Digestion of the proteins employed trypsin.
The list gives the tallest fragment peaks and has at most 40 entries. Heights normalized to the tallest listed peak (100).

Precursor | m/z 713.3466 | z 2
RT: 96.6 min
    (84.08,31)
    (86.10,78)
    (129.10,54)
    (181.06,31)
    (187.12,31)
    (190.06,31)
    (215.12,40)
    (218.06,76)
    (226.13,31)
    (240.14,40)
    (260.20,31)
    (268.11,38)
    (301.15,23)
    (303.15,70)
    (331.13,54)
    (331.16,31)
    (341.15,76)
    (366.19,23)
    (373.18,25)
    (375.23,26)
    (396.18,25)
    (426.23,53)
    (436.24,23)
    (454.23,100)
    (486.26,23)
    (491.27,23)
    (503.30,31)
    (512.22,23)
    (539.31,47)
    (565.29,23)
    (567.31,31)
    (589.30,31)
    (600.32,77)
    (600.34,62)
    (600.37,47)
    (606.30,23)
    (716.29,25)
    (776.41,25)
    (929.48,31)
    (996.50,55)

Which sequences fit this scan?
C(+57.02)GIVGYIGDSEKK
Conf.: almost certain

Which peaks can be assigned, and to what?
190.06 (a2), 218.06 (b2), 303.15 (a3), 331.13 (b3), 491.27 (y4), 589.30 (y5-NH3), 606.30 (y5), 776.41 (y7), 996.50 (y9)

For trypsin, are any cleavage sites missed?
Yes: after K12 (1 in all).

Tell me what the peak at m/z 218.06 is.
m/z 218.06 is b2: the first 2 residues (CG), charge 1+.

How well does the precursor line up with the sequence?
m/z calculated: 713.3558. Resulting error: -12.8 ppm.